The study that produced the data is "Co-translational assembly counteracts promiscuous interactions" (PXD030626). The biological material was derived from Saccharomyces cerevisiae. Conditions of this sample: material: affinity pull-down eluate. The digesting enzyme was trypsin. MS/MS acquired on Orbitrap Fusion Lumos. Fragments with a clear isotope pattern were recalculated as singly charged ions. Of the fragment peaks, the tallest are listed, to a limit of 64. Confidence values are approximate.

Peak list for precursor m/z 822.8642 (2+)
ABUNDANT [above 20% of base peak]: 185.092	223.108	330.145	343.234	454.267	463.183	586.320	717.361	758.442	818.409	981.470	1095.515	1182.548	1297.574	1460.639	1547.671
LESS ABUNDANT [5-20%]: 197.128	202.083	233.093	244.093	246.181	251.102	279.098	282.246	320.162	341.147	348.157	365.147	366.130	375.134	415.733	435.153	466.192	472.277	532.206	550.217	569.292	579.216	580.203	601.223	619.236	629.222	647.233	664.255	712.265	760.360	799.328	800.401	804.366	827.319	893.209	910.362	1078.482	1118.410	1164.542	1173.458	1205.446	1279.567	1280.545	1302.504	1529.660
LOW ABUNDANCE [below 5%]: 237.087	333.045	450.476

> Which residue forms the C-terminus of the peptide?
Lysine, K.

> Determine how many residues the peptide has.
It contains 14 residues.

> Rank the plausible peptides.
#1 PSYDSNYTMNEPVK: confident, 99%

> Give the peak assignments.
246.181 is y2 | 343.234 is y3 | 472.277 is y4 | 586.320 is y5 | 717.361 is y6 | 818.409 is y7 | 981.470 is y8 | 1095.515 is y9 | 1182.548 is y10 | 1297.574 is y11 | 1460.639 is y12 | 1547.671 is y13 | 185.092 is b2 | 348.157 is b3 | 463.183 is b4 | 550.217 is b5 | 664.255 is b6 | 827.319 is b7 | 1173.458 is b10 | 1302.504 is b11 | 454.267 is y4-18 | 569.292 is y5-17 | 800.401 is y7-18 | 1078.482 is y9-17 | 1164.542 is y10-18 | 1279.567 is y11-18 | 1280.545 is y11-17 | 1529.660 is y13-18 | 330.145 is b3-18 | 532.206 is b5-18 | 647.233 is b6-17 | 910.362 is b8-18 | 320.162 is a3 | 799.328 is a7 | 197.128 is int(PV) | 202.083 is int(SN) | 223.108 is int(SY-28) | 233.093 is int(SY-18) | 244.093 is int(NE) | 251.102 is int(SY) | 279.098 is int(YD) | 341.147 is int(NEP) | 365.147 is int(SNY) | 366.130 is int(SYD) | 375.134 is int(MNE) | 466.192 is int(SNYT)

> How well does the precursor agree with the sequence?
Calculated m/z: 822.8641; error: +0.1 ppm.

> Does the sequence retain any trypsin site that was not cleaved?
No missed sites.